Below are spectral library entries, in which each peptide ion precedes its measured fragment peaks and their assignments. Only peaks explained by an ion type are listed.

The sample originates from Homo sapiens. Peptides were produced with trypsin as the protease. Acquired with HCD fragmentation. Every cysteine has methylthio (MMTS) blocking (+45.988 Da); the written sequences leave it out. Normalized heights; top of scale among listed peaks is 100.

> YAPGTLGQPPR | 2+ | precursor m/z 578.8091
    127.087=9 int. PG-CO
    136.076=43 immonium Y
    155.082=29 int. PG
    159.077=2 int. GT
    175.119=14 y(1)
    207.113=29 a(2)
    235.107=9 b(2)
    238.119=15 int. PGT-H2O
    255.145=2 y(2)-NH3
    256.129=36 int. PGT
    272.172=3 y(2)
    352.197=16 y(3)-NH3
    369.225=49 y(3)
    375.716=6 y(7)-H2O 2+
    452.754=28 y(9)-H2O 2+
    461.759=44 y(9) 2+
    479.272=2 y(4)-H2O
    497.281=8 y(4)
    554.304=100 y(5)
    667.388=45 y(6)
    768.435=39 y(7)
    807.449=11 y(8)-H2O
    825.457=79 y(8)
    922.510=53 y(9)
Certainty: very strong

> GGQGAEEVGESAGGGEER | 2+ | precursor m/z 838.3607
    243.109=5 b(3)
    300.131=6 b(4)
    304.163=7 y(2)
    354.140=5 b(5)-NH3
    604.268=17 y(6)
    675.305=14 y(7)
    762.339=34 y(8)
    891.377=17 y(9)
    931.376=5 y(10)-NH3
    948.402=100 y(10)
    1047.473=38 y(11)
    1176.505=32 y(12)
    1305.552=28 y(13)
    1433.613=16 y(15)
Certainty: very strong